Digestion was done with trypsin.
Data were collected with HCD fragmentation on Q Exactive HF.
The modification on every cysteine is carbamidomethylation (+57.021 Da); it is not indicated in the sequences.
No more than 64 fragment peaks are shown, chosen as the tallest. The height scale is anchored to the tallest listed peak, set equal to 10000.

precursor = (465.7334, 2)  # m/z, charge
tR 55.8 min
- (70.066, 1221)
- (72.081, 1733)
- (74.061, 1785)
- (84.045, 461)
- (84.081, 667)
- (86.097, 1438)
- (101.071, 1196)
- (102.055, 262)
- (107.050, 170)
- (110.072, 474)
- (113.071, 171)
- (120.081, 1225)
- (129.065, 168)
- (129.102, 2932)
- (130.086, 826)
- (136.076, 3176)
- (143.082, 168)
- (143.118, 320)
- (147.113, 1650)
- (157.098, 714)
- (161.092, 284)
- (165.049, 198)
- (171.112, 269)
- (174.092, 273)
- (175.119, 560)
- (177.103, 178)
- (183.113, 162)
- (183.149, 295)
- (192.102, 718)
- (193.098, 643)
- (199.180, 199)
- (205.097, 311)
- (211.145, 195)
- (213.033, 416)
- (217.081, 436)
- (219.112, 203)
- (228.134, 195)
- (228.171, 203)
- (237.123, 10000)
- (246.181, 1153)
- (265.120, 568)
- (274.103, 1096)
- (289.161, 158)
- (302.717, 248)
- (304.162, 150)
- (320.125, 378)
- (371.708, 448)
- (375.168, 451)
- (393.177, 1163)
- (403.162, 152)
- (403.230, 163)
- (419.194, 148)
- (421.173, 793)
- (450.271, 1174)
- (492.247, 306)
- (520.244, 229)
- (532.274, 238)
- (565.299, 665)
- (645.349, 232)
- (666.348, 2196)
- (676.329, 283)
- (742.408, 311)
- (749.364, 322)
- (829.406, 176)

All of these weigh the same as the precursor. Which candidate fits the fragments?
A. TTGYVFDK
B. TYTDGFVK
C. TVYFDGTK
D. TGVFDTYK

B fits best. Matched b and y ions per candidate: 2 for A, 7 for B, 2 for C and 3 for D.

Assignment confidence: 99%
Assignments: 237.123 a(2) | 136.076 immonium Y | 129.102 y(1)-H2O | 666.348 y(6) | 74.061 a(1) | 72.081 immonium V | 147.113 y(1) | 120.081 immonium F | 450.271 y(4) | 246.181 y(2) | 274.103 int. TDG | 130.086 y(1)-NH3 | 421.173 int. TDGF | 84.081 immonium K-NH3 | 565.299 y(5) | 265.120 b(2) | 217.081 int. TD | 320.125 int. DGF | 205.097 int. GF | 228.171 y(2)-H2O | 177.103 int. GF-CO | 829.406 y(7) | 419.194 int. DGFV